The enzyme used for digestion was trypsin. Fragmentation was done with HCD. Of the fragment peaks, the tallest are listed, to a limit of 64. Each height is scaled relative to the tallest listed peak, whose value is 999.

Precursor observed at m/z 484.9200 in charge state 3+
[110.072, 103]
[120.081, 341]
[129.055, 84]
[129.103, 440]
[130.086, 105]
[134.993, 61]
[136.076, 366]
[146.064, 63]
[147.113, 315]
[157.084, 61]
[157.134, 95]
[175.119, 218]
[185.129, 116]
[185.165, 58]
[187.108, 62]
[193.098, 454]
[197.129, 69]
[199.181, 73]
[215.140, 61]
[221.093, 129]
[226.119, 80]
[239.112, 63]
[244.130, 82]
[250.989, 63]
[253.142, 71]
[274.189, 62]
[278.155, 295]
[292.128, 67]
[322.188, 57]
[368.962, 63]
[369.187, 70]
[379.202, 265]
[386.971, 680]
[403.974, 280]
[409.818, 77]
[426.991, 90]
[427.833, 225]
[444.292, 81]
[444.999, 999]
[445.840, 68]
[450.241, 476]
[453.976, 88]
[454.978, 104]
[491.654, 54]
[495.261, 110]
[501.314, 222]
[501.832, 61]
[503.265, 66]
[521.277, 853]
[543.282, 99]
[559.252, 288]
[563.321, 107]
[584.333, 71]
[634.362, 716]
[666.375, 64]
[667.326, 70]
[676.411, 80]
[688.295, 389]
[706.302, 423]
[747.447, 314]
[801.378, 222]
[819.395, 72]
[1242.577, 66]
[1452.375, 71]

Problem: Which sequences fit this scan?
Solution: {"EFKGDEILAATMK": "firm"}

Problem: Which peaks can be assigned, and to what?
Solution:
- 521.277: y5
- 634.362: y6
- 450.241: y4
- 129.103: y1-H2O
- 706.302: b6
- 688.295: b6-H2O
- 120.081: Imm-F
- 147.113: y1
- 747.447: y7
- 278.155: y2
- 559.252: b5-H2O
- 379.202: y3
- 801.378: b7-H2O
- 185.129: int. LA
- 130.086: y1-NH3
- 157.134: int. LA-CO
- 244.130: int. AAT
- 226.119: int. AAT-H2O
- 819.395: b7
- 503.265: y5-H2O

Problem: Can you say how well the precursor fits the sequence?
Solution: We calculate m/z 484.9183, so the error is +3.5 ppm.

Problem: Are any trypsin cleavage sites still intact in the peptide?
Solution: Total missed: 1 (after K3).

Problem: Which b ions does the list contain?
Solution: b6 and b7.

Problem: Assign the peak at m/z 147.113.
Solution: The peak at m/z 147.113 comes from y1, that is, the last residue (K), charge 1+.